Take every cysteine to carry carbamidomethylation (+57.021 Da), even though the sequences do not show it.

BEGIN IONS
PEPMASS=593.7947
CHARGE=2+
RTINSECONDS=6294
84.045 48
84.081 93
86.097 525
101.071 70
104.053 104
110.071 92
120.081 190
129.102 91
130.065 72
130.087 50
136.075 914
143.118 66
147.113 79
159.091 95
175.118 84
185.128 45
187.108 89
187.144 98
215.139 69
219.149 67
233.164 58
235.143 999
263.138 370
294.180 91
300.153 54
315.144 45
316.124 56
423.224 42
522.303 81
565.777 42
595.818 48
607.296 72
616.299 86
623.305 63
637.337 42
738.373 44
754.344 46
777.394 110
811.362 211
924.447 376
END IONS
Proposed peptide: YVLGMAEEFK (almost certain)
Modified residues: none
Calculated monoisotopic mass: 1185.5740 Da
Precursor mass error: +0.7 ppm
Intensity explained: 73%
Species: Homo sapiens
Neutral mass: 1185.575 Da
Marked peaks: imm(E-H2O) 84.05, imm(K-NH3) 84.08, imm(L/I) 86.10, imm(M) 104.05, imm(F) 120.08, y(1)-H2O 129.10, y(1)-NH3 130.09, imm(Y) 136.08, y(1) 147.11, a(2) 235.14, b(2) 263.14, y(2) 294.18, y(3) 423.22, y(5) 623.31, y(6) 754.34, y(7) 811.36, y(8) 924.45

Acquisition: The material is from Homo sapiens. Recorded for this sample: strain: K562; treatment: none (nuclear proteome); extract: nuclear extract, FASP digest; method: label-free, SAX fractionation; fraction: SAX pH 5. Frag. method: HCD.